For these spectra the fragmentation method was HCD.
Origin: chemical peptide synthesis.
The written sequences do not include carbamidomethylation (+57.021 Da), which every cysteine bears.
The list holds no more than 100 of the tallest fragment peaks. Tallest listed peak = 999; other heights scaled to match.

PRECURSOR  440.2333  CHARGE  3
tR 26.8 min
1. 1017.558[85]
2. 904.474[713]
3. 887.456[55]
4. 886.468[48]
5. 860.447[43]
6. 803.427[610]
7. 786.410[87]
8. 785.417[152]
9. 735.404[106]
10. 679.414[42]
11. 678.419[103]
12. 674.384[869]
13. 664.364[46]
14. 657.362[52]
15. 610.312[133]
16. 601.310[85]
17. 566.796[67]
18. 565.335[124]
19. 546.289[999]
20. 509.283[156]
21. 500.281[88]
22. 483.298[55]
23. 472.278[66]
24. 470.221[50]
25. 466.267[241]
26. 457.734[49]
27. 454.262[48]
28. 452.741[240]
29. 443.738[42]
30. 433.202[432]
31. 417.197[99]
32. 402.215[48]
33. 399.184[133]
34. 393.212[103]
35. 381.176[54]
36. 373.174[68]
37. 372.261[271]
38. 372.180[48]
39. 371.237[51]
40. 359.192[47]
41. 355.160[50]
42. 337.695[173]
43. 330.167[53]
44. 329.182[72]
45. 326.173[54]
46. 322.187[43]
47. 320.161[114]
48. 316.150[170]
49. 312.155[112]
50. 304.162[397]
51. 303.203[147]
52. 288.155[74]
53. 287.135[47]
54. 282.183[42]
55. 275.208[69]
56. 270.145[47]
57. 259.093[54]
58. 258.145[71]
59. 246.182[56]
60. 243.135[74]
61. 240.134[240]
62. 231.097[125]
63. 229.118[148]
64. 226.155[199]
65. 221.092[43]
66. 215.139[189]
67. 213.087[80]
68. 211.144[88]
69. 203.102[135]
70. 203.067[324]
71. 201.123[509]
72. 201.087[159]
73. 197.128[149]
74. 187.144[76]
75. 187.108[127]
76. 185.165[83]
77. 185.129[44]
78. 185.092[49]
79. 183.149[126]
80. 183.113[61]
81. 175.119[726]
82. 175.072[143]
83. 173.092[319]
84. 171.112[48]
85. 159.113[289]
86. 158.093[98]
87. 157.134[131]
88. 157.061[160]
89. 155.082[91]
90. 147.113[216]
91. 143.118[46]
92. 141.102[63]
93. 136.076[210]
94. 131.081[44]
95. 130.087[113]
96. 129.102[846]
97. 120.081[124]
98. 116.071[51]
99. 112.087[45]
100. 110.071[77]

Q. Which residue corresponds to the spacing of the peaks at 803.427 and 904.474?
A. Taking the difference yields 101.047, in agreement with threonine (T), residue mass 101.048.

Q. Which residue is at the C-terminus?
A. Arginine, symbol R.

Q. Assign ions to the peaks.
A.
y1 +R: 175.119
y2 +E: 304.162
y3 +E: 433.202
y4 +L: 546.289
y5 +K: 674.384
y5++: 337.695
y6 +E: 803.427
y6++: 402.215
y7 +T: 904.474
y7++: 452.741
y8 +L: 1017.558
y8++: 509.283
y9++ +D: 566.796
y10++ +S: 610.312
b2 +VS: 187.108
y1-NH3: 158.093
y2-NH3: 287.135
y5-NH3: 657.362
y5-NH3++: 329.182
y6-H2O: 785.417
y6-H2O++: 393.212
y7-H2O: 886.468
y7-NH3: 887.456
y7-H2O++: 443.738
y8-H2O++: 500.281
y10-H2O++: 601.310
a2: 159.113
internal-SD-CO: 175.072
internal-LT-CO: 187.144
internal-LT-H2O: 197.128
internal-DL-CO: 201.123
internal-SD: 203.067
internal-TE-CO: 203.102
internal-TE-H2O: 213.087
internal-LT: 215.139
internal-DL: 229.118
internal-TE: 231.097
internal-EK-H2O: 240.134
internal-LE: 243.135
internal-EK: 258.145
internal-EE: 259.093
internal-DLT-H2O: 312.155
internal-SDL: 316.150
internal-DLT: 330.167
internal-TEK: 359.192
internal-LEE: 372.180
internal-SDLT: 417.197
internal-LTEK: 472.278
R-NH3 immonium: 112.087

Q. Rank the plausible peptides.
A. VSDLTEKLEER
Confidence in the match: 99%